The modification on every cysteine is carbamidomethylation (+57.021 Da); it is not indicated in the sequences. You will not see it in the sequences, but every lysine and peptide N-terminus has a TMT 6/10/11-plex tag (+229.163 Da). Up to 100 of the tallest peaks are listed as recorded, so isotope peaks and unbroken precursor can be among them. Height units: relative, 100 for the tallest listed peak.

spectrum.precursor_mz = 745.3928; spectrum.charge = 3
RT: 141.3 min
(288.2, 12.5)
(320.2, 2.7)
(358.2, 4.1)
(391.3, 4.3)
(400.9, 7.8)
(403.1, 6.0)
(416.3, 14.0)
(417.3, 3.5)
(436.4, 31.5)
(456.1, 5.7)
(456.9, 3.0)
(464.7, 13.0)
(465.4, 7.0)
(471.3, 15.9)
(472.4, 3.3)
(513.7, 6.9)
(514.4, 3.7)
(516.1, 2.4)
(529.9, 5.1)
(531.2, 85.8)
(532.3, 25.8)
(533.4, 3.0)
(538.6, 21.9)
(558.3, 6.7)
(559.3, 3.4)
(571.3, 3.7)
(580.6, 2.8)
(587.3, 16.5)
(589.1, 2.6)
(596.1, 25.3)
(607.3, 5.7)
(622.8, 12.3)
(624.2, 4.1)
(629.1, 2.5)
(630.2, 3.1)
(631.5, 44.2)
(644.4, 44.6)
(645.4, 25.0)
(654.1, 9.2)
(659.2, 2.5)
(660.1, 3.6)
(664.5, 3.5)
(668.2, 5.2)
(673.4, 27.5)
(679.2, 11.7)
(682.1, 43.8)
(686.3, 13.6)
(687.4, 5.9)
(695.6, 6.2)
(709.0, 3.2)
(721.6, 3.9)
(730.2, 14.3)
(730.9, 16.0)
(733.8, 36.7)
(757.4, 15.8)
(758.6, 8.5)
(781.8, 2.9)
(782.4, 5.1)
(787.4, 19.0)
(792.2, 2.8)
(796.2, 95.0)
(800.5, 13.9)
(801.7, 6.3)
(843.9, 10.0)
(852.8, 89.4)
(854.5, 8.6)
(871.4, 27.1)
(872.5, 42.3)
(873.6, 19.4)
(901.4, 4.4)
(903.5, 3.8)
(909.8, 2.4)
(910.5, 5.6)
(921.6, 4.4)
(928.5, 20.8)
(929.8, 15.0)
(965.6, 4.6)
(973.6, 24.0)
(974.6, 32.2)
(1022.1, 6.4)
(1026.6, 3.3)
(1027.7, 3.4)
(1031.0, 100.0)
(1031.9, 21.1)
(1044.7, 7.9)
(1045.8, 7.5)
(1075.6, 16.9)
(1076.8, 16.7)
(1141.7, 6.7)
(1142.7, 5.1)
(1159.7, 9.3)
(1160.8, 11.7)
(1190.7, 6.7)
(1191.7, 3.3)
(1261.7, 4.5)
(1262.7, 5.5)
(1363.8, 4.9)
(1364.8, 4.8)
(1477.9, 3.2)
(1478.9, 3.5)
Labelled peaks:
- y2 +LR, 288.2
- y3 +Q, 416.3
- y4 +D, 531.2
- y5 +L, 644.4
- y6 +I, 757.4
- y7 +D, 872.5
- y8 +T, 973.6
- y9 +A, 1044.7
- y10 +D, 1159.7
- y11 2+ +F, 654.1
- y12 +G, 1363.8
- b1 +Q, 358.2
- b2 +L, 471.3
- b3 +S, 558.3
- b4 +Q, 686.3
- b5 +N, 800.5
- b6 +A, 871.4
- b7 +G, 928.5
- b7 2+, 464.7
- b8 +F, 1075.6
- b9 +D, 1190.7
- b9 2+, 596.1
- b10 +A, 1261.7
- b10 2+, 631.5
- b13 2+ +TDI, 796.2
- b14 2+ +L, 852.8
- b17 2+ +DQL, 1031.0
- b5-H2O, 782.4
- b9-H2O 2+ or b9-NH3 2+, 587.3
- b10-H2O 2+ or b10-NH3 2+, 622.8
- b11 2+ or y12 2+, 682.1
- b6-NH3 or y7-H2O, 854.5
- y3 13C, 417.3
- b2 13C, 472.4
- y4 13C, 532.3
- y5 13C, 645.4
- b4 13C, 687.4
- y6 13C, 758.6
- y7 13C, 873.6
- b9 13C, 1191.7
- y12 13C, 1364.8
Top hit: QLSQNAGFDATDILDQLR
Assignment confidence: confident
Elemental formula: C93[13C]4H157N26[15N]O33 | Theoretical neutral mass: 2233.1542 Da | Error: +1.1 ppm | Matched intensity: 66% | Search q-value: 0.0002 | Protein: T-complex protein 1 subunit eta (PAPYR_10108, A0ABQ8U6R9) | Residues: 426-443 | Residues whose order the peaks leave open: none

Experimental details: Material from Paratrimastix pyriformis was analysed. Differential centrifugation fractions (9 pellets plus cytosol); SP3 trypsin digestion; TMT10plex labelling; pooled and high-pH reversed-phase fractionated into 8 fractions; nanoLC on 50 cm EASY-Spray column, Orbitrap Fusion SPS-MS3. Experimental condition: material: cells; tmt channels: differential centrifugation subcellular fractions (LOPIT). The proteins were cleaved with trypsin. Instrument: Orbitrap Fusion; fragmentation: CID. MS2 resolution: low (0.5 m/z tolerance).